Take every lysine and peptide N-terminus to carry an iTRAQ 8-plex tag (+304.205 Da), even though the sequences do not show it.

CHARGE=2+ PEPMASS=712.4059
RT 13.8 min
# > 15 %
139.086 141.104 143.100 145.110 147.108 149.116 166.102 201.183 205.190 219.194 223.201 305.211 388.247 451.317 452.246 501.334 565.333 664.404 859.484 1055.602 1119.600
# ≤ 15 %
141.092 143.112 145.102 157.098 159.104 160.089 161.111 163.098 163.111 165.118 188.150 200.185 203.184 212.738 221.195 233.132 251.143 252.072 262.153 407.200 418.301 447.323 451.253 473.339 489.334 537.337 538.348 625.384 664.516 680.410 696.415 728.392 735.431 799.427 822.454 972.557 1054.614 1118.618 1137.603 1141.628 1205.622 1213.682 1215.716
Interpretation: M(ox)IYASSK
Confidence: 99%
Other contenders: none in contention
Mods: oxidation on M1; Chemical formula: C49[13C]14H106N14[15N]2O18S; Calculated mass: 1422.8002 Da; Mass error: -2.1 ppm; Share of listed intensity explained: 27%; Backbone bonds with an ion: 6 of 6; Precursor neutral mass: 1422.797 Da; Stretches of unproven order: none
Fragment assignments:
452.246,b(1)
305.211,cleaved tag
565.333,b(2)
451.317,y(1)
859.484,y(5)
501.334,b(2)-CH4SO
696.415,y(4)
625.384,y(3)
972.557,y(6)
728.392,b(3)
680.410,p-CH4SO²⁺
538.348,y(2)
735.431,b(4)-CH4SO
799.427,b(4)
537.337,a(2)

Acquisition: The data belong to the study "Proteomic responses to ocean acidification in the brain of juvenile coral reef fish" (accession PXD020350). Source species: Acanthochromis polyacanthus. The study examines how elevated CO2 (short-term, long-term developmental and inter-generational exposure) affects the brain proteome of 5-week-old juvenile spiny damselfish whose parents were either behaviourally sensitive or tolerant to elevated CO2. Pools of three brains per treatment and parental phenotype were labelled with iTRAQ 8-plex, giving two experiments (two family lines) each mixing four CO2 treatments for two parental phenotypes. Experimental condition: material: whole brain; time: juvenile, 5 weeks old; extract: protein, tryptic peptides, SCX fractionated; mixed channels: control and elevated CO2 (short-term, long-term, inter-generational) for sensitive and tolerant parental phenotypes. Digestion protease: trypsin. These spectra were measured on Q Exactive HF.